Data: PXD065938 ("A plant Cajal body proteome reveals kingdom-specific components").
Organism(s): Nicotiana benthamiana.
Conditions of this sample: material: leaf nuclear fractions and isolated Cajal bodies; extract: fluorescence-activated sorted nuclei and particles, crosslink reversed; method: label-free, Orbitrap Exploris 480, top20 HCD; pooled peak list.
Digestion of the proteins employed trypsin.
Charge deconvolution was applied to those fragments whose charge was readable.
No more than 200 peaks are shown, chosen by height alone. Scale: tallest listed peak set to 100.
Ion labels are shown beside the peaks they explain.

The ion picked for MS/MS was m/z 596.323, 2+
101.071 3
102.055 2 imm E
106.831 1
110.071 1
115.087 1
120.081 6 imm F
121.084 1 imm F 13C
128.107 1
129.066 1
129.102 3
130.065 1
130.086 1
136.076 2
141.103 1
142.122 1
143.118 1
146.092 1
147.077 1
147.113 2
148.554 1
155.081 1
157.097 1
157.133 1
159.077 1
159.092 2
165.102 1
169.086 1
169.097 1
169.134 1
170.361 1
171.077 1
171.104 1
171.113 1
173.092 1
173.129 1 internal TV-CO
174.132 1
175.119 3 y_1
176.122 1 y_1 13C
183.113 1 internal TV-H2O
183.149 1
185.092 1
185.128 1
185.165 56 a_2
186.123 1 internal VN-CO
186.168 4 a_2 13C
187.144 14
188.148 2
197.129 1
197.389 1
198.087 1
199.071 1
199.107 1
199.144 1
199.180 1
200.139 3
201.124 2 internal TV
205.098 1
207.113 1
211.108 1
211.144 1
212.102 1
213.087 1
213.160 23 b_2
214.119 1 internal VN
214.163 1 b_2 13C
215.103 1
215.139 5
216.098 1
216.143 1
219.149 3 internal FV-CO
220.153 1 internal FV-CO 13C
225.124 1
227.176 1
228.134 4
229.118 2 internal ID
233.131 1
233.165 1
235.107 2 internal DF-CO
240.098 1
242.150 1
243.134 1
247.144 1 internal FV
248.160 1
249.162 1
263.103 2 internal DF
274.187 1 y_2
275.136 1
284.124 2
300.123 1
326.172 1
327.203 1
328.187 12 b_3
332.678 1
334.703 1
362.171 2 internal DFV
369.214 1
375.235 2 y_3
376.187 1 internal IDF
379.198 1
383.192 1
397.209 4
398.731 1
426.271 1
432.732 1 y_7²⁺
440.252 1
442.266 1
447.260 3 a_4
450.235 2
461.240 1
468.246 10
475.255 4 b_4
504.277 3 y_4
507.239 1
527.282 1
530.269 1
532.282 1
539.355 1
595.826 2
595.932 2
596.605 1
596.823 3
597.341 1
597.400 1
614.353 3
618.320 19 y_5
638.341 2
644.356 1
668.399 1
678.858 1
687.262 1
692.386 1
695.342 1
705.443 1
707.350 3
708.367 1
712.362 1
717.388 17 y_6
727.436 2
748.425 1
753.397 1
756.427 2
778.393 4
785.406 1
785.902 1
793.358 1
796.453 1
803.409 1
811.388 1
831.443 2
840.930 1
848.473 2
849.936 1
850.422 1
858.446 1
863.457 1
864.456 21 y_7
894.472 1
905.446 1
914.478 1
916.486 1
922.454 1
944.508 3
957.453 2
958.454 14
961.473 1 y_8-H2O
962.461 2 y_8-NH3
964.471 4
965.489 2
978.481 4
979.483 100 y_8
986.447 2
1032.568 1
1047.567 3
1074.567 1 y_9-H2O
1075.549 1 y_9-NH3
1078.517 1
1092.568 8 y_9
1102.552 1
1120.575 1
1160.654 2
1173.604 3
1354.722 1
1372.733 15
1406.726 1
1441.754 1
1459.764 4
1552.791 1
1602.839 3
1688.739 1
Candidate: VIDFVNETVR
Assignment confidence: 0.99
Other possibilities: none
Explained intensity: 59%; Bonds covered: 9 of 9; Observed mass: 1190.631 Da; Residues whose order the peaks leave open: none